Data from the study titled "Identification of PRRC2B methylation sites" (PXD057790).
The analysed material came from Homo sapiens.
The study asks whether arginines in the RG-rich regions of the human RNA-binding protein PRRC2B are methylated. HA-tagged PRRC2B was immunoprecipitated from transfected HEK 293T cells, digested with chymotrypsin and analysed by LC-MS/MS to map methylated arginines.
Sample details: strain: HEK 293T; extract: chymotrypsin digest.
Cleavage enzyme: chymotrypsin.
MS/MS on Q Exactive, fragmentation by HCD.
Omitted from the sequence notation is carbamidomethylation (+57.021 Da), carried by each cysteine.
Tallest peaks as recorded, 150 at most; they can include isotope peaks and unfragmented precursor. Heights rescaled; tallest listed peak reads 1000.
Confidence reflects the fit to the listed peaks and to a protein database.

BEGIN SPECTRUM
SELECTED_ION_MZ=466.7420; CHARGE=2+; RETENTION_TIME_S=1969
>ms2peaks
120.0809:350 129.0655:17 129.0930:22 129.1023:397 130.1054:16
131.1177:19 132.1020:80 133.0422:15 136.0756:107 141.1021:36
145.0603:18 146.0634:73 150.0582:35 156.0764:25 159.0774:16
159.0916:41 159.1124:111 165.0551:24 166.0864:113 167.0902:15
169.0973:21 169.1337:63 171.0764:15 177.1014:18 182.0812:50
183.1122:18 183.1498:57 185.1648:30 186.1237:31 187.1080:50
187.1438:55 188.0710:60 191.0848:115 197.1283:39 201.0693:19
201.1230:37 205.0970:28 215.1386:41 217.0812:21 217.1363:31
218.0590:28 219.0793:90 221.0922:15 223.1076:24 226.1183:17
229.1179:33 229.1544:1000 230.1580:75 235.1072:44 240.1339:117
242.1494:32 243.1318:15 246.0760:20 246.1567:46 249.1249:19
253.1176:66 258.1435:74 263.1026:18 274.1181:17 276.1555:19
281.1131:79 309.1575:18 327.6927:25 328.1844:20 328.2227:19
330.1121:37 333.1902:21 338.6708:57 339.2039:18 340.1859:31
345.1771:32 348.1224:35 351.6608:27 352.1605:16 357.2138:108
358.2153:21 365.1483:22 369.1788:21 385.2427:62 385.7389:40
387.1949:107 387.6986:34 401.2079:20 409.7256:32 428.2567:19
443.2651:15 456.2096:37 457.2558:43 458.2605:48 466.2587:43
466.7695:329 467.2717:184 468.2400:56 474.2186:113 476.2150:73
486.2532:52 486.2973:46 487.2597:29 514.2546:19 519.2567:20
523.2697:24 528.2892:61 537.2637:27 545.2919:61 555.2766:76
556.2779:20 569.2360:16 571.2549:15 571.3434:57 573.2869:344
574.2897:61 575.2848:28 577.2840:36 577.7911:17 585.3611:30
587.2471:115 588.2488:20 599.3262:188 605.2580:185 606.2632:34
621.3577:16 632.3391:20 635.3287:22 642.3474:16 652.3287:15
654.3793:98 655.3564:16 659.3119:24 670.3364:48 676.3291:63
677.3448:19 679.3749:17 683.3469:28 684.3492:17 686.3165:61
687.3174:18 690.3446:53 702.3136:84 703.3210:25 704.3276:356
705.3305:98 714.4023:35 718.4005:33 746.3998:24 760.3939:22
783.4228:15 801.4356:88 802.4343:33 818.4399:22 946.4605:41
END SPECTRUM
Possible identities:
#1 MSEKEVPL [99%]
Calculated mass: 931.4685 Da
Share of listed intensity explained: 34%
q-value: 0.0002
Taxon: Homo sapiens
Observed mass: 931.469 Da
Peak annotations:
132.1020 → y1
191.0848 → a2
201.0693 → b2-H2O
219.0793 → b2
229.1544 → y2
230.1580 → y2+i
328.2227 → y3
330.1121 → b3-H2O
339.2039 → int KEV-H2O
345.1771 → int SEK
348.1224 → b3
357.2138 → int KEV
358.2153 → int KEV+i
474.2186 → int SEKE
476.2150 → b4
486.2532 → int EKEV
487.2597 → int EKEV+i
585.3611 → y5
587.2471 → b5-H2O
588.2488 → b5-H2O+i
605.2580 → b5
606.2632 → b5+i
676.3291 → a6
686.3165 → b6-H2O
687.3174 → b6-H2O+i
704.3276 → b6
705.3305 → b6+i
714.4023 → y6
783.4228 → y7-H2O
801.4356 → y7
802.4343 → y7+i